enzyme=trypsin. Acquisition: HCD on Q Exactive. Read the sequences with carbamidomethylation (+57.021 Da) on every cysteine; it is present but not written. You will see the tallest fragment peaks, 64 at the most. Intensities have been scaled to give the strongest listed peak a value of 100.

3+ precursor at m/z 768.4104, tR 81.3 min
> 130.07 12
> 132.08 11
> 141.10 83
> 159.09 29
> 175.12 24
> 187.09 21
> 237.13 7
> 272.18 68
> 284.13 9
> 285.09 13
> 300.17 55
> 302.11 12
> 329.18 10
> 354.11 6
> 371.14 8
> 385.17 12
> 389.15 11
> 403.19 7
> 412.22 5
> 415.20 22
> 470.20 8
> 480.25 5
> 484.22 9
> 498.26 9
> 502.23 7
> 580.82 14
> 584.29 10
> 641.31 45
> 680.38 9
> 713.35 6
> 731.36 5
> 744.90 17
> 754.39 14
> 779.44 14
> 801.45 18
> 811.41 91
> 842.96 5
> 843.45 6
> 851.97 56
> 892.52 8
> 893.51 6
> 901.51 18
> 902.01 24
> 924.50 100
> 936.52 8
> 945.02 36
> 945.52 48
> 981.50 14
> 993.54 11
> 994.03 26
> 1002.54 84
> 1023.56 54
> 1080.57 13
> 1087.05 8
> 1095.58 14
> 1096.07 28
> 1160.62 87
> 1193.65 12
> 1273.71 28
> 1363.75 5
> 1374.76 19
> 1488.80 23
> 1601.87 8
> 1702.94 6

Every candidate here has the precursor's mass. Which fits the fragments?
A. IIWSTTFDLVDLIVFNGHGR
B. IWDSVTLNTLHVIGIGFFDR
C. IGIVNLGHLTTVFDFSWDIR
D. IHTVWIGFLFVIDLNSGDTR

B.

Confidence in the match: 99%
Peak annotations: 175.12 is y1, 584.29 is y4, 641.31 is y5, 754.39 is y6, 811.41 is y7, 924.50 is y8, 1023.56 is y9, 1160.62 is y10, 580.82 is y10^2, 1273.71 is y11, 1374.76 is y12, 1488.80 is y13, 744.90 is y13^2, 801.45 is y14^2, 1702.94 is y15, 851.97 is y15^2, 901.51 is y16^2, 945.02 is y17^2, 1002.54 is y18^2, 1095.58 is y19^2, 300.17 is b2, 415.20 is b3, 502.23 is b4, 842.96 is y15-18^2, 843.45 is y15-17^2, 994.03 is y18-17^2, 484.22 is b4-18, 272.18 is a2, 237.13 is HV internal, 329.18 is TLN internal, 371.14 is WDS-18 internal, 389.15 is WDS internal, 403.19 is DSVT internal, 159.09 is imm. W, 902.01 is y16^2 M+1, 945.52 is y17^2 M+1, 1096.07 is y19^2 M+1